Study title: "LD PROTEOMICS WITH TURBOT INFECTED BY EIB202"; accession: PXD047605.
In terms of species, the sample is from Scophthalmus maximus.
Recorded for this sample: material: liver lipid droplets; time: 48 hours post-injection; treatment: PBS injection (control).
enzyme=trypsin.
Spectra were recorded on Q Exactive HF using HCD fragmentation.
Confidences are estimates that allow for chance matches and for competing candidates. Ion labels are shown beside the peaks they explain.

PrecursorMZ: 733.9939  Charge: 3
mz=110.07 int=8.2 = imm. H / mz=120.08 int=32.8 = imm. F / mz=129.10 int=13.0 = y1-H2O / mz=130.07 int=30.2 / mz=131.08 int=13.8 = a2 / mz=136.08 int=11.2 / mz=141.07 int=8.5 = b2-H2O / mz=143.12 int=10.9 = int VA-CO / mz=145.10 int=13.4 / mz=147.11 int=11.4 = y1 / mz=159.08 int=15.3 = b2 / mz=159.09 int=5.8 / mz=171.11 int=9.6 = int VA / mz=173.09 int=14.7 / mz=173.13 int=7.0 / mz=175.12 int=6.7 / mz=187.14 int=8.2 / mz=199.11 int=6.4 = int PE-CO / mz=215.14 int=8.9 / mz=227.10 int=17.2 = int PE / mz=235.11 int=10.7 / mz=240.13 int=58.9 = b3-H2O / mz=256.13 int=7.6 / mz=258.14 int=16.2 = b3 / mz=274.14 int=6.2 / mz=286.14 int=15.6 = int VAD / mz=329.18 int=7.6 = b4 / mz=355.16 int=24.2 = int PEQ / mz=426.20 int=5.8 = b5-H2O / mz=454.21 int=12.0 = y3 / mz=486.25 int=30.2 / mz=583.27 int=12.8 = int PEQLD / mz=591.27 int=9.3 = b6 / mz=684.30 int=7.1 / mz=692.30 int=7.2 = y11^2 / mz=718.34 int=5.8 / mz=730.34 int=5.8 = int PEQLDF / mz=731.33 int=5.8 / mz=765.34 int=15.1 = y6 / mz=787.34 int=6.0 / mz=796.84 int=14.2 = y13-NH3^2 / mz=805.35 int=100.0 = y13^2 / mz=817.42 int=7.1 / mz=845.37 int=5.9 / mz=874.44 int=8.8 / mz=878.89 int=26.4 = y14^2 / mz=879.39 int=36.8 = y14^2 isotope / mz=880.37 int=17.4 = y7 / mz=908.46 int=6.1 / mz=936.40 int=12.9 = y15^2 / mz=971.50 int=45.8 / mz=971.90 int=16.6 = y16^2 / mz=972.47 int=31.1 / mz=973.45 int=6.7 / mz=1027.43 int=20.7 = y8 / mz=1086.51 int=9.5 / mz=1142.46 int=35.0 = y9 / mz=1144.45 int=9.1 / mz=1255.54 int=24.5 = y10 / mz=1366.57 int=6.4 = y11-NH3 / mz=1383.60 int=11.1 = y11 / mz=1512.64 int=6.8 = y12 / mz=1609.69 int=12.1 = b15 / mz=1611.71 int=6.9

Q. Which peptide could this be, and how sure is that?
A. GTVADFPEQLDFDSSHC[+57.0215]FK (confident, 99%)

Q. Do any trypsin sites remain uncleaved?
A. No, none.

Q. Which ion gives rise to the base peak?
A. That's y13^2 at m/z 805.35, in other words the last 13 residues (PEQLDFDSSHCFK), charge 2+.